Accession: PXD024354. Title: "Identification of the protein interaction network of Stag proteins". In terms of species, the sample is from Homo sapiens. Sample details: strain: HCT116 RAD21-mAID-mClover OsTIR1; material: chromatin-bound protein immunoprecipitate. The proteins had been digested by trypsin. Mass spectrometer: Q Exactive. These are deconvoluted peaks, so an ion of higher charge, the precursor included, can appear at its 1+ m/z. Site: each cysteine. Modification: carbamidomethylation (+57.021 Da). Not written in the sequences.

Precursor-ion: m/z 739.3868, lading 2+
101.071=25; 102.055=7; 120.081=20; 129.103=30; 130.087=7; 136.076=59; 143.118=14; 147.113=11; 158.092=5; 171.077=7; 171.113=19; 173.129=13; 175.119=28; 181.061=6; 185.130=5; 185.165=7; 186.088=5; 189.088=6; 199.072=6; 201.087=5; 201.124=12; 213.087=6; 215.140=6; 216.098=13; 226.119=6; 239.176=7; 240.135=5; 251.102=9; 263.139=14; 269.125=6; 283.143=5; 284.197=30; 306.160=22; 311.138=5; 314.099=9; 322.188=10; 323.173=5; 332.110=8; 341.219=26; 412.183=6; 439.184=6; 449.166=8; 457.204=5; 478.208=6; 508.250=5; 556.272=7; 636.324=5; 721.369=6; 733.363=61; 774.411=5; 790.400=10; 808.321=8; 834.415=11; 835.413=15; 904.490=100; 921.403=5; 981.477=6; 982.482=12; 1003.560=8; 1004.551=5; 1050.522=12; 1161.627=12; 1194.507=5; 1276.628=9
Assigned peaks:
y1 175.119
y8 904.490
y9 1003.560
y11 1161.627
b2 189.088
y1-NH3 158.092
b2-H2O 171.077
b5-H2O 457.204
b6-H2O 556.272
imm(Q) 101.071
imm(E) 102.055
imm(F) 120.081
Peptide call: TSQGTVPTALAFER
Estimated confidence: 0.90
Calculated monoisotopic mass: 1476.7573 Da | Mass error: +1.2 ppm | Explained intensity: 28% | Backbone bonds with an ion: 5 of 13 | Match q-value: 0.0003 | Taxon: Homo sapiens | Measured neutral mass: 1476.759 Da